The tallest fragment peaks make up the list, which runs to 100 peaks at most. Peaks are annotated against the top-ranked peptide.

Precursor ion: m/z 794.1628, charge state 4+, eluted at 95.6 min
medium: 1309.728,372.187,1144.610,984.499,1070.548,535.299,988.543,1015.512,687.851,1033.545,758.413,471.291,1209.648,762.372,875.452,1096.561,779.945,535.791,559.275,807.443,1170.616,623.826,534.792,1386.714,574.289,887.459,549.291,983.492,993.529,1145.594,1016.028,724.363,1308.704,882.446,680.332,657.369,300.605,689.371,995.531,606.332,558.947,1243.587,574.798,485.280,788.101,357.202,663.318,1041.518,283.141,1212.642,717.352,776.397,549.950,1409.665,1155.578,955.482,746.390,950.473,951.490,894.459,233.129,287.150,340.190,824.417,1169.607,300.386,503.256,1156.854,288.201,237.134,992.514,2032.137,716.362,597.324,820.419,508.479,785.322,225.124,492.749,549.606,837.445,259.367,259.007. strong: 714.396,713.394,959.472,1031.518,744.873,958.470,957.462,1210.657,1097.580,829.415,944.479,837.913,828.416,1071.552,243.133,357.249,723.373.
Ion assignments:
m/z 357.249: y3
m/z 471.291: y4
m/z 657.369: y5
m/z 758.413: y6
m/z 887.459: y7
m/z 944.479: y8
m/z 1031.518: y9
m/z 1144.610: y10
m/z 1386.714: y12
m/z 237.134: b2
m/z 723.373: b6
m/z 820.419: b7
m/z 574.289: b10²⁺
m/z 623.826: b11²⁺
m/z 687.851: b12²⁺
m/z 744.873: b13²⁺
m/z 837.913: b14²⁺
m/z 558.947: b14³⁺
m/z 894.459: b15²⁺
m/z 1015.512: b17²⁺
m/z 955.482: y16-H2O²⁺
m/z 950.473: b16-NH3²⁺
Match: HVKETQPPETVQNWIELLSGETWNPLK (confidence 0.99)
Elemental formula: C144H221N37O44
Calculated monoisotopic mass: 3172.6193 Da
Bonds covered: 17 of 26
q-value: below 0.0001
Organism: Homo sapiens
Neutral mass: 3172.622 Da

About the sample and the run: This sample is of Homo sapiens origin. Sample details: strain: HEK293; material: cell lysate; extract: GFP-Trap affinity pull-down. Cleavage enzyme: trypsin. Note that the data were acquired on Q Exactive HF-X with HCD fragmentation.